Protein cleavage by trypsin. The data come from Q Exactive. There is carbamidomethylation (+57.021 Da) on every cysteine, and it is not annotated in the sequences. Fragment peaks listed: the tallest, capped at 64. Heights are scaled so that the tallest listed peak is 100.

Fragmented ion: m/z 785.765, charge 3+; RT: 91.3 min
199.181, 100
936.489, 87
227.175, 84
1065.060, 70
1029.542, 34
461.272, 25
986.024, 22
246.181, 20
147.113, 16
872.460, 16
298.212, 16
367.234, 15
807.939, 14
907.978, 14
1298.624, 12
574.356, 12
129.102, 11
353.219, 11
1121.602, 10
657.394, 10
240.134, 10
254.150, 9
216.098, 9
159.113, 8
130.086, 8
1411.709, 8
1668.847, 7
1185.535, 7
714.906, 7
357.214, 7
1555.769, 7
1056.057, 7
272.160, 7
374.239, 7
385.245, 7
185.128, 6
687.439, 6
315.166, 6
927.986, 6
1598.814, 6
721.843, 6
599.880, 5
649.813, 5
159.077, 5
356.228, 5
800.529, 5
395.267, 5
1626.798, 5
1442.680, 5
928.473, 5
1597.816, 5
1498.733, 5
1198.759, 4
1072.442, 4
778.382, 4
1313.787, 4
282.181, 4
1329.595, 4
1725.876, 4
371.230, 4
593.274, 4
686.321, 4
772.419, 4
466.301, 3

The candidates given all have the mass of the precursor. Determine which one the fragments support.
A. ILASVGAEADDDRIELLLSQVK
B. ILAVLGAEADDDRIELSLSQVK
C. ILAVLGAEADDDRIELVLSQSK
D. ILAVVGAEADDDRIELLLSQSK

A.

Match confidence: confident
Annotated peaks:
129.10  y1-18
130.09  y1-17
147.11  y1
159.08  internal-AS
185.13  internal-LA
199.18  a2
216.10  internal-SQ
227.18  b2
246.18  y2
254.15  internal-LAS-18
272.16  internal-LAS
298.21  b3
315.17  internal-SQV
356.23  y3-18
357.21  y3-17
367.23  b4-18
371.23  internal-LASV
374.24  y3
385.25  b4
461.27  y4
466.30  b5-18
574.36  y5
599.88  y10^2+
657.39  y11^2+
687.44  y6
714.91  y12^2+
772.42  y13^2+
778.38  b15^2+
800.53  y7
807.94  y14^2+
872.46  y15^2+
907.98  y16^2+
936.49  y17^2+
986.02  y18^2+
1029.54  y19^2+
1056.06  y20-18^2+
1065.06  y20^2+
1121.60  y21^2+
1198.76  y10
1313.79  y11
1555.77  b15
1668.85  b16